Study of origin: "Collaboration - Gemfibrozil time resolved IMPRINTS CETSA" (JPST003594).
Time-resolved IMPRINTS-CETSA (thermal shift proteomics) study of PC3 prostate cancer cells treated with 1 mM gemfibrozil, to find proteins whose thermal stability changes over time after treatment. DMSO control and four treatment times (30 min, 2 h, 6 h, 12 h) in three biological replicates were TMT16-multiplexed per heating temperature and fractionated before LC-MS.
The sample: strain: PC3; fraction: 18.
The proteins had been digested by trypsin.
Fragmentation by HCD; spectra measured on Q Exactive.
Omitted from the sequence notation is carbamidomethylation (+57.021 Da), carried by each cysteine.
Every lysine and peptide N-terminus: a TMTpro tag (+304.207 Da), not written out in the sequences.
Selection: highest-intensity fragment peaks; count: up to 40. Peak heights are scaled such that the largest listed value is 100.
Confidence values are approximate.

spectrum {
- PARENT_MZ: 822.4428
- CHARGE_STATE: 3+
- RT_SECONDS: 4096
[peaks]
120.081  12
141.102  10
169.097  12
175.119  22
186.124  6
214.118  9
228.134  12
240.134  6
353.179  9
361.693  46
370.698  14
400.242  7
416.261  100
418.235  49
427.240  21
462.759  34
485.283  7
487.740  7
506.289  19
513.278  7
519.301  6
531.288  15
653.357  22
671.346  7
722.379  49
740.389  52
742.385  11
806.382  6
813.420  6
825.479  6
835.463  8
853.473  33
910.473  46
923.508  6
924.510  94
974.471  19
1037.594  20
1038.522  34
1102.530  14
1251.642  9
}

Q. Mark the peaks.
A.
y1+ +R: 175.119
y4+ +AAV: 416.261
y5+ +N[Deamidated]: 531.288
y8+ +AGM[Oxidation]: 806.382
y10+ +PA: 974.471
y10++: 487.740
y12+ +GA: 1102.530
b2+ +SN: 506.289
b3+ +F: 653.357
b4+ +S: 740.389
b5+ +L: 853.473
b6+ +A: 924.510
b7+ +I: 1037.594
y7-CH4SO+: 671.346
y8-CH4SO+: 742.385
y9-CH4SO+: 813.420
y10-CH4SO+: 910.473
y14-CH4SO+: 1251.642
b4-H2O+: 722.379
b5-H2O+: 835.463
a5+: 825.479
internal AP-CO: 141.102
internal AP: 169.097
internal NV-CO: 186.124
internal NV: 214.118
internal LN: 228.134
internal APA: 240.134
imm F: 120.081

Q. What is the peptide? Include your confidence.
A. SNFSLAILNVGAPAAGM[Oxidation]N[Deamidated]AAVR
Confidence: 98%

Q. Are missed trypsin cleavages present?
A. Missed cleavages: none.